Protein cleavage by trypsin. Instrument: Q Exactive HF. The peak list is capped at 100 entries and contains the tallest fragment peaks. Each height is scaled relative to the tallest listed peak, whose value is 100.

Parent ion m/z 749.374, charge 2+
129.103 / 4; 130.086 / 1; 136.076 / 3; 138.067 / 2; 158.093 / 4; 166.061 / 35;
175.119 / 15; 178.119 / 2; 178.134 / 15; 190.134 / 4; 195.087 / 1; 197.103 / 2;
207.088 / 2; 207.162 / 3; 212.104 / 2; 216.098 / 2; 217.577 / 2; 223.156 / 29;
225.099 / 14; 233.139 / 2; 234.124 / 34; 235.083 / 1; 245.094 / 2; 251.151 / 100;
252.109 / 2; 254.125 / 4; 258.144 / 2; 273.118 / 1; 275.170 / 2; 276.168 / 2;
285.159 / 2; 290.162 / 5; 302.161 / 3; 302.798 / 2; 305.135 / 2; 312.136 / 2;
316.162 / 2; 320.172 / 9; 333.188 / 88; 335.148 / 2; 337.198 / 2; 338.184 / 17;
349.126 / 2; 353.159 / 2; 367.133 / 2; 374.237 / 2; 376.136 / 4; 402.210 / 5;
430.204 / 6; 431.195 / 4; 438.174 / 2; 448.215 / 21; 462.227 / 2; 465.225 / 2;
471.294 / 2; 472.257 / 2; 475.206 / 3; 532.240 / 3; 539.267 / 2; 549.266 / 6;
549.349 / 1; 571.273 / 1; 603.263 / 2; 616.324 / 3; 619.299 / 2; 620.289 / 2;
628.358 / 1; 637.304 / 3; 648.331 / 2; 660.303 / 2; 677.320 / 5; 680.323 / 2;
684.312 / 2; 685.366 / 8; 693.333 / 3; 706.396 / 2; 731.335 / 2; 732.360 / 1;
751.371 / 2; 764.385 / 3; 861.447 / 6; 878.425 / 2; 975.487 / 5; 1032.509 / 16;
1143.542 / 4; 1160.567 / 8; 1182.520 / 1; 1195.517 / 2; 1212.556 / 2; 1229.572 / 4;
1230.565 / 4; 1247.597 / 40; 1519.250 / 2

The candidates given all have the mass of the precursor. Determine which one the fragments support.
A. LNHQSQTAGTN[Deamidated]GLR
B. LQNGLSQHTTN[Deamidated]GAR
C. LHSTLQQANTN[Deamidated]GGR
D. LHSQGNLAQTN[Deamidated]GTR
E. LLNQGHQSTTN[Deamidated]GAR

Which one? D, LHSQGNLAQTN[Deamidated]GTR. Matched b and y ions per candidate: 1 for A, 2 for B, 5 for C, 14 for D and 2 for E.

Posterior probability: 99%
Peak annotations: {"b2": 251.151, "y3": 333.188, "y12": 1247.597, "a2": 223.156, "y4": 448.215, "b3": 338.184, "y10": 1032.509, "y1": 175.119, "internal-HS": 225.099, "b3-H2O": 320.172, "y11": 1160.567, "y8": 861.447, "y4-H2O": 430.204, "y5": 549.266, "b8-H2O++": 402.210, "y9": 975.487, "y6": 677.320, "y12-NH3": 1230.565, "y11-NH3": 1143.542, "y1-NH3": 158.093, "y5-NH3": 532.240, "b6": 637.304, "y3-NH3": 316.162, "y7-NH3": 731.335, "internal-HS-CO": 197.103, "b6-H2O": 619.299, "internal-HSQ-H2O": 335.148, "internal-HSQ": 353.159, "y2": 276.168, "internal-HS-H2O": 207.088, "internal-SQ": 216.098, "b2-H2O": 233.139, "internal-SQG": 273.118}